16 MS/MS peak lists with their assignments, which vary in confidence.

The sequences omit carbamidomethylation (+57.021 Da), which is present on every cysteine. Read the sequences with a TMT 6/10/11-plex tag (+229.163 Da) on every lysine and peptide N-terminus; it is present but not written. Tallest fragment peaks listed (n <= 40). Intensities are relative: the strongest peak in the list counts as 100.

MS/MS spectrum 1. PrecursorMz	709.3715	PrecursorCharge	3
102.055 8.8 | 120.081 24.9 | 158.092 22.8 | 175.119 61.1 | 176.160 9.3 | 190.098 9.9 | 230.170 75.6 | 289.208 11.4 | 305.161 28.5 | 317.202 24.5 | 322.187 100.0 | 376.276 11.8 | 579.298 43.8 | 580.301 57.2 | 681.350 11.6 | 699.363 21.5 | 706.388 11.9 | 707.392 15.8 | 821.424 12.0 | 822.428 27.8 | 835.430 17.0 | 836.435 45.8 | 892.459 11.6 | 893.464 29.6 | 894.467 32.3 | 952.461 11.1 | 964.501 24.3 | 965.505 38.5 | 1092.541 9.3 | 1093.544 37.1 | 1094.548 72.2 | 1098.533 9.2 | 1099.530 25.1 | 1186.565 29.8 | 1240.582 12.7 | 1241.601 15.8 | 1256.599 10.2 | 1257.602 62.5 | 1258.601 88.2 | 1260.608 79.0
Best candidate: no reliable match
Neutral mass: 2125.093 Da

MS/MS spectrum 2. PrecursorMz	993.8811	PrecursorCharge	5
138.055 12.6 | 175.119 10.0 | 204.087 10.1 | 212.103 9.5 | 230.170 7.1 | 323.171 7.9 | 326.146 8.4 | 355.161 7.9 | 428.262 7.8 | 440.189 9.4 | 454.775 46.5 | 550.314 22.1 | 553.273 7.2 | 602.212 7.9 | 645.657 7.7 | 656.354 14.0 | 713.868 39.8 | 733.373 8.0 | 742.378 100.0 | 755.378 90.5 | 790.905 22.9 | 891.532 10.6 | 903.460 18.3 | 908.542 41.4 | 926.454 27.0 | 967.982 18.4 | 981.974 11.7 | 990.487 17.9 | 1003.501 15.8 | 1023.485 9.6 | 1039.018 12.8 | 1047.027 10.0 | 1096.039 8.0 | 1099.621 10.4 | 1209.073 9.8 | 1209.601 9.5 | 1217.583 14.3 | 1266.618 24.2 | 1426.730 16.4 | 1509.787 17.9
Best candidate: unidentified
Neutral mass: 4964.369 Da

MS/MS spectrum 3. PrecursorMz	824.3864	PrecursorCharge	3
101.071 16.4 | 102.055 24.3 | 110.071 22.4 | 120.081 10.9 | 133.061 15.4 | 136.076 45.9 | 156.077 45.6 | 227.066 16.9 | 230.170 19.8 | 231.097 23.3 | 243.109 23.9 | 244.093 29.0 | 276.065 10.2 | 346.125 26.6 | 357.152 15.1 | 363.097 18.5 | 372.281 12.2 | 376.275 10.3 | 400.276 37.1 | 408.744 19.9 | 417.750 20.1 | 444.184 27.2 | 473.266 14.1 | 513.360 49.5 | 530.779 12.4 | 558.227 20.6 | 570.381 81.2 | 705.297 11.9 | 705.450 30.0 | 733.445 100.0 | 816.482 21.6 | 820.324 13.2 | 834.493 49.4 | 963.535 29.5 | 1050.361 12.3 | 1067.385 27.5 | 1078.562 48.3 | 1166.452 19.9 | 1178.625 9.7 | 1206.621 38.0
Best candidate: not identified
Neutral mass: 2470.137 Da

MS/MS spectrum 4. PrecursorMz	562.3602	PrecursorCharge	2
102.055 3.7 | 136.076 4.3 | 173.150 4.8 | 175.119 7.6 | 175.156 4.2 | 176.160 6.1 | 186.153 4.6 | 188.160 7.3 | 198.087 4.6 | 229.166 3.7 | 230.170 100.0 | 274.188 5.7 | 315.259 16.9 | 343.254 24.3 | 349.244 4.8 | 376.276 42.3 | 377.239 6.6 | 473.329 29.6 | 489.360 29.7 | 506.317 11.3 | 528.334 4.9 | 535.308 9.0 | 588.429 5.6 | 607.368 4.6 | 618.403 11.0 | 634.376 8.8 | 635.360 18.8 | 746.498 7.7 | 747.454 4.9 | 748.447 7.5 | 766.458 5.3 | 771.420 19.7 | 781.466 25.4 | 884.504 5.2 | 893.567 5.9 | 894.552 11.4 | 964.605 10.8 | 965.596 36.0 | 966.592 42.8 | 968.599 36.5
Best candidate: not identified
Neutral mass: 1122.706 Da

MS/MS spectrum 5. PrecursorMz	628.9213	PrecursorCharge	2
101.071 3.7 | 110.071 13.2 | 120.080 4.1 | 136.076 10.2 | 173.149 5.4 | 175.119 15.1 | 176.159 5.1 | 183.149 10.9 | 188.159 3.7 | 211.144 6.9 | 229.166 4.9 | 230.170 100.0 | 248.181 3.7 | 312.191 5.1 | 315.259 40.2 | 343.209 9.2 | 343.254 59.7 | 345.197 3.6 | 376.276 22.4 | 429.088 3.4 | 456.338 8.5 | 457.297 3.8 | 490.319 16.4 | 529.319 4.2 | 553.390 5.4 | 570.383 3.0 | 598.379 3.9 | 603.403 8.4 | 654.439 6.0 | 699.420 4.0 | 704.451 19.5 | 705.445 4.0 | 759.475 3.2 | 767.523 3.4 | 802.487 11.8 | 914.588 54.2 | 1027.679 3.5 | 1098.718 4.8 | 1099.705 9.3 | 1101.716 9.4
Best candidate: LPITLNK, moderate, 65%; IPLTINK, very low, 5%
Leucine and isoleucine cannot be told apart here.
Neutral mass: 1255.828 Da
Marked peaks for the first candidate: 376.276: y1 | 490.319: y2 | 603.403: y3 | 704.451: y4 | 914.588: y6 | 343.254: b1 | 553.390: b3 | 654.439: b4 | 767.523: b5 | 315.259: a1 | 183.149: internal PI-CO | 211.144: internal PI | 312.191: internal PIT | 230.170: whole tag

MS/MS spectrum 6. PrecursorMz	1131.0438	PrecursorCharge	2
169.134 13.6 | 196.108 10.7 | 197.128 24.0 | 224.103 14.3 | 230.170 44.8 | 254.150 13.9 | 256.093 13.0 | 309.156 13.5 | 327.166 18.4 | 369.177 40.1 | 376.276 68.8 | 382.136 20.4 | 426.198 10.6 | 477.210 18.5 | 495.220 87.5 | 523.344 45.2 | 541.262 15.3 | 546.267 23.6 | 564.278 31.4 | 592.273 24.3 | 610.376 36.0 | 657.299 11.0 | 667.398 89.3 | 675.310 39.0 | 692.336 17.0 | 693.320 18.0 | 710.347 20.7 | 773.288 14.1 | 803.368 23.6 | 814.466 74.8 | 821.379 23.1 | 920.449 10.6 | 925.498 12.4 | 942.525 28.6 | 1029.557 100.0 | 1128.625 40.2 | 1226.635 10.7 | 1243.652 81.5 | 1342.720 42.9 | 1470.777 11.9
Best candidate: not identified
Neutral mass: 2260.073 Da

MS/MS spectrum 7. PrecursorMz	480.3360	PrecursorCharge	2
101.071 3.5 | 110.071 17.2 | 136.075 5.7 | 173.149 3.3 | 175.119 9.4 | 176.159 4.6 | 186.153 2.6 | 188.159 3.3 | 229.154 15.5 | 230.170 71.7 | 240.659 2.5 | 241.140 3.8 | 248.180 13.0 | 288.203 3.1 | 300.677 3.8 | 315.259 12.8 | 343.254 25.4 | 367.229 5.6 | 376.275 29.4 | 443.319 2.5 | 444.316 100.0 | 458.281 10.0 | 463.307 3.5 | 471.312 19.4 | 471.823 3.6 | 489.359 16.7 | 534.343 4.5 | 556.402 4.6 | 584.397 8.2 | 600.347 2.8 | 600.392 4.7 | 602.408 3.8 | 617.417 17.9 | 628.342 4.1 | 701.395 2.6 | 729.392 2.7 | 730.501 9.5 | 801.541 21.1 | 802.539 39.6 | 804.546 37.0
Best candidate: unassigned
Neutral mass: 958.657 Da

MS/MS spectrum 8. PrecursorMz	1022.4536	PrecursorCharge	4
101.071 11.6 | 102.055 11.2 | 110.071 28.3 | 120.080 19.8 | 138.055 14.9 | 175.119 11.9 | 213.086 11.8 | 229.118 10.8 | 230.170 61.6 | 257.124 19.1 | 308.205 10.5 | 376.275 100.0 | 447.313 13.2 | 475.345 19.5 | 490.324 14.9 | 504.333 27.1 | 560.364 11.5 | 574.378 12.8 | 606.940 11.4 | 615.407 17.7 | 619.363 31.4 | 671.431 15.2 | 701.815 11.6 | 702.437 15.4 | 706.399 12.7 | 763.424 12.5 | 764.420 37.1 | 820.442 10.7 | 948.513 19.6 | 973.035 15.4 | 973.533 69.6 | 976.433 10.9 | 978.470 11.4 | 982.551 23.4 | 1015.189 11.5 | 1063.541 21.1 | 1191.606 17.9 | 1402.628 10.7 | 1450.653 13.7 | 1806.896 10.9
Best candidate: no reliable match
Neutral mass: 4085.785 Da

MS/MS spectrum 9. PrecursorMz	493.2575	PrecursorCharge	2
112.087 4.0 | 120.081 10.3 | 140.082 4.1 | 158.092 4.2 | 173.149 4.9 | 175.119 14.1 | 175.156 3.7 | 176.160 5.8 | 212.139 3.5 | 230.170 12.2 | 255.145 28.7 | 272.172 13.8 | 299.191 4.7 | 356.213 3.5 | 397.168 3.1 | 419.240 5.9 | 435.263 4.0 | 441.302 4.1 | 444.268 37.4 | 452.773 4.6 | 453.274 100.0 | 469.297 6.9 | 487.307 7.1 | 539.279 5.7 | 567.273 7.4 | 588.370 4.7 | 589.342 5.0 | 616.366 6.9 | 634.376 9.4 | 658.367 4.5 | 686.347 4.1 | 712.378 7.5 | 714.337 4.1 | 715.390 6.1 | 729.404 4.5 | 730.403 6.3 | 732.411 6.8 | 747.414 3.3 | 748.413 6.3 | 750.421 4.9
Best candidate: unassigned
Neutral mass: 984.500 Da

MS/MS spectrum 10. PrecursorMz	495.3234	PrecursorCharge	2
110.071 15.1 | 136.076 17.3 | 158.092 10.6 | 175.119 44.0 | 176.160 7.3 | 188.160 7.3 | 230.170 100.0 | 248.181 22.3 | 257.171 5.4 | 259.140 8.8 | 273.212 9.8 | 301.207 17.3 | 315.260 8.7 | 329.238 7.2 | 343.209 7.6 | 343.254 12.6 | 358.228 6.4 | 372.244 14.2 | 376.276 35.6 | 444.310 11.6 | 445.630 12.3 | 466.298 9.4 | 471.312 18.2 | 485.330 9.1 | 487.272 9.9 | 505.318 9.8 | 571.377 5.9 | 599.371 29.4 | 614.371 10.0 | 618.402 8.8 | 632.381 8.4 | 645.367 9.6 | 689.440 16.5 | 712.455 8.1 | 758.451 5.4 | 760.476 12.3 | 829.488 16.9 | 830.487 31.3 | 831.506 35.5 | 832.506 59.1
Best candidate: not identified
Neutral mass: 988.632 Da

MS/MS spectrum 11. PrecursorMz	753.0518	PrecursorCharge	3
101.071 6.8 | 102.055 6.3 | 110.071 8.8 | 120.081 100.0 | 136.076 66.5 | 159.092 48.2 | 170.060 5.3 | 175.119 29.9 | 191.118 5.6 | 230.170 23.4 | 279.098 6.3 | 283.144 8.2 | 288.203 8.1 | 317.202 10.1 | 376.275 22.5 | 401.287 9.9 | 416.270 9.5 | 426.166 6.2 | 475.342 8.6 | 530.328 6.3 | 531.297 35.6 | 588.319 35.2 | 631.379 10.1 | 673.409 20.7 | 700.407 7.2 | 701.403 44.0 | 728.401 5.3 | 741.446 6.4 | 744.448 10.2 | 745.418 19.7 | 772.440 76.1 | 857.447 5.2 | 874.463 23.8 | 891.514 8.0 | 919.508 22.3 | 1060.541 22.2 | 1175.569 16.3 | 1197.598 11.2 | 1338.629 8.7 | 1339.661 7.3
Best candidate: unknown
Neutral mass: 2256.134 Da

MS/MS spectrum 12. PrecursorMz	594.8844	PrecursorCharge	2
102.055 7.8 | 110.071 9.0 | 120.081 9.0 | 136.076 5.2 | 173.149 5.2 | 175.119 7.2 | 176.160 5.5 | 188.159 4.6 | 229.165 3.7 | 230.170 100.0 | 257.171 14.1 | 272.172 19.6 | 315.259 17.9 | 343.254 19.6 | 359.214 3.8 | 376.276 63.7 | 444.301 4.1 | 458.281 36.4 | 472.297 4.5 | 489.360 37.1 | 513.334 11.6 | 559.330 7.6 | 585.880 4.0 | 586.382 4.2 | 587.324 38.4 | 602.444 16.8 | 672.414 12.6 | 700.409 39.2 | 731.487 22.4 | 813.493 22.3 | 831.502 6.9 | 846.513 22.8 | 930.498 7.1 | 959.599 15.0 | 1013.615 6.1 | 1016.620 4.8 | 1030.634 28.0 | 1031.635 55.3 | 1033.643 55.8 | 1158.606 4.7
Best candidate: unknown
Neutral mass: 1187.754 Da

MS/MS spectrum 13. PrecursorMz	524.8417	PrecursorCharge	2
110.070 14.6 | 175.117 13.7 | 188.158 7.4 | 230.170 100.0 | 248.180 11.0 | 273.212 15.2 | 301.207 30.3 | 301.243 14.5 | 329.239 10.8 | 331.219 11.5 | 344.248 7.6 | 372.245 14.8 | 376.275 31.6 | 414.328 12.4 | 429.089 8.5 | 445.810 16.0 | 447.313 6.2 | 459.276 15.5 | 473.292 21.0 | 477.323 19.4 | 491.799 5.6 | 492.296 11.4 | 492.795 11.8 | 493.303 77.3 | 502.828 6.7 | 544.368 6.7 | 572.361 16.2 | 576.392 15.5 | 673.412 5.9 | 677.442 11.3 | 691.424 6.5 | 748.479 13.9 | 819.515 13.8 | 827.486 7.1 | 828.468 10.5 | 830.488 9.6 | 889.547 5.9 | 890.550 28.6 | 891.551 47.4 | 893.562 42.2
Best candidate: unidentified
Neutral mass: 1047.669 Da

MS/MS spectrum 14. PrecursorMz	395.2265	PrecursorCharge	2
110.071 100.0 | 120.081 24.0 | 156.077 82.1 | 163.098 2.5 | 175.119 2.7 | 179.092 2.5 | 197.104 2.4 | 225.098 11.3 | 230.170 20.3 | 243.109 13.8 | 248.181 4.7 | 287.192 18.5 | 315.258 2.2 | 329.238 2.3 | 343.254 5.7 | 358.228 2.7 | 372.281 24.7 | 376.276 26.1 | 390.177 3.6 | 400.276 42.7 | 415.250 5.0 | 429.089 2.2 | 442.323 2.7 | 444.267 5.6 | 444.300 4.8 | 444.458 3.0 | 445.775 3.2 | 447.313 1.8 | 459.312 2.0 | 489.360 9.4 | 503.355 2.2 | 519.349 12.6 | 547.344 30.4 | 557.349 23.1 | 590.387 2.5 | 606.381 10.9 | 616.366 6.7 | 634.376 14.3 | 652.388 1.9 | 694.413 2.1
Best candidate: unknown
Neutral mass: 788.438 Da

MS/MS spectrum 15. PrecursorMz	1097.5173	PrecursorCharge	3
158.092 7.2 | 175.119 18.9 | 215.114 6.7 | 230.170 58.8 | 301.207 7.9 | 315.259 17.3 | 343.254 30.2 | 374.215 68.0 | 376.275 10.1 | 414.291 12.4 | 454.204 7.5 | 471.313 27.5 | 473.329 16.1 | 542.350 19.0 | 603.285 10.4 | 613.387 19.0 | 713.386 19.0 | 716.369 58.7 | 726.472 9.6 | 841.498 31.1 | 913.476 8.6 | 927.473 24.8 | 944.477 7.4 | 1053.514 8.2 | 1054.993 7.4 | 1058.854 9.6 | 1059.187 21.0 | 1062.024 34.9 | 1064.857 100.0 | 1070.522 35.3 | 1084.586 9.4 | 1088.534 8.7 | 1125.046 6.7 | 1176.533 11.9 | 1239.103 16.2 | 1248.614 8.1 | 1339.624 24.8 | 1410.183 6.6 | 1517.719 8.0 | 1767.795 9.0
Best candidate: unassigned
Neutral mass: 3289.530 Da

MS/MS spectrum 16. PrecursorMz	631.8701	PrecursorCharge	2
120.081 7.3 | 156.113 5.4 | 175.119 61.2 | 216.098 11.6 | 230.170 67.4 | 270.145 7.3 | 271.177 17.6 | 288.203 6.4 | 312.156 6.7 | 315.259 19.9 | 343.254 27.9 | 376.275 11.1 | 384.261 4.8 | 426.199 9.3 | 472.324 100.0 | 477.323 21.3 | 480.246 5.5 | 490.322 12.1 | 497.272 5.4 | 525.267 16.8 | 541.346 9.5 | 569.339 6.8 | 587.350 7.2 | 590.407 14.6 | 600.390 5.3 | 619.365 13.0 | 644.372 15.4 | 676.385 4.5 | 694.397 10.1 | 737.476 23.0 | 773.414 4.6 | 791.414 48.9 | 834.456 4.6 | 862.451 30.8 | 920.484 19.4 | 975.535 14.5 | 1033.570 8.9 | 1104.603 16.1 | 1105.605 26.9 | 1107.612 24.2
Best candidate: VEATTMLIR, low, 60%
Neutral mass: 1261.726 Da
Marked peaks: 175.119: y1 | 288.203: y2 | 862.451: b6 | 975.535: b7 | 271.177: y2-NH3 | 384.261: y3-NH3 | 834.456: a6 | 230.170: whole tag

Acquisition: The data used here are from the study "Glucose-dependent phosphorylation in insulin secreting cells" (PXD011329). The sample was prepared from Rattus norvegicus. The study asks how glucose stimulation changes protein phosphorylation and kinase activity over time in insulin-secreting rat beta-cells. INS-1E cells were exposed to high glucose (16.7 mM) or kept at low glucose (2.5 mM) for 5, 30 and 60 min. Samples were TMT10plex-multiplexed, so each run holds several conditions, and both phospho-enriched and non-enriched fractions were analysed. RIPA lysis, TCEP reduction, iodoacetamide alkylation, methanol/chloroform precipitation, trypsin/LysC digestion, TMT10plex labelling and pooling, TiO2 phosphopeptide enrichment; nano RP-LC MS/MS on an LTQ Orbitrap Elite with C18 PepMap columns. The protein sample was treated with trypsin for digestion. The mass spectrometer used for acquisition was LTQ Orbitrap Elite.